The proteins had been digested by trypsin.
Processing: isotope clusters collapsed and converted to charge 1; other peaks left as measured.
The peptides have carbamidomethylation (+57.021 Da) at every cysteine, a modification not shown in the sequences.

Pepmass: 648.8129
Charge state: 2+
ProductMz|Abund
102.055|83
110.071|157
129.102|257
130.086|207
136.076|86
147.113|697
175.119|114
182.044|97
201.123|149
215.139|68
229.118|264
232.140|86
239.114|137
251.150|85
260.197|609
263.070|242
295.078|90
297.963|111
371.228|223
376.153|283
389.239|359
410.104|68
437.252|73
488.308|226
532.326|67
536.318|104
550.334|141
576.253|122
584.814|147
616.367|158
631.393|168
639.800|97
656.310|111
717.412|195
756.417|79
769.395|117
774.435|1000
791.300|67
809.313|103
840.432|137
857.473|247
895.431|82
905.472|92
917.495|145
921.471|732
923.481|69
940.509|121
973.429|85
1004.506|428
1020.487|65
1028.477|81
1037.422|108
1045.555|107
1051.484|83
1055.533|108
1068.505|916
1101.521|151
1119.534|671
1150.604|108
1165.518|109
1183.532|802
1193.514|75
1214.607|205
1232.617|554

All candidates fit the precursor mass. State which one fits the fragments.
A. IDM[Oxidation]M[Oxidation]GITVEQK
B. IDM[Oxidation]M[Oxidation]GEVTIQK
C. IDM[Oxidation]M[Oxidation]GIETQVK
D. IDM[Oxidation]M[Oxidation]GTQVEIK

It's D: IDM[Oxidation]M[Oxidation]GTQVEIK. Matched b and y fragment ions: 8 for A, 8 for B, 8 for C and 14 for D.

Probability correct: 0.99
Marked peaks: immonium E 102.055; y1-H2O 129.102; y1-NH3 130.086; y1 147.113; a2 201.123; b2 229.118; y2 260.197; DM[Oxidation] internal 263.070; M[Oxidation]M[Oxidation] internal 295.078; y3-H2O 371.228; b3 376.153; y3 389.239; DM[Oxidation]M[Oxidation] internal 410.104; y4 488.308; y5 616.367; precursor-H2O++ 639.800; y6 717.412; y7-H2O 756.417; y7 774.435; b7-H2O 791.300; b7 809.313; y8-CH4SO 857.473; y8 921.471; b9-CH4SO 973.429; y9-CH4SO 1004.506; b9 1037.422; y9-NH3 1051.484; y9 1068.505; y10-CH4SO 1119.534; y10-H2O 1165.518; y10 1183.532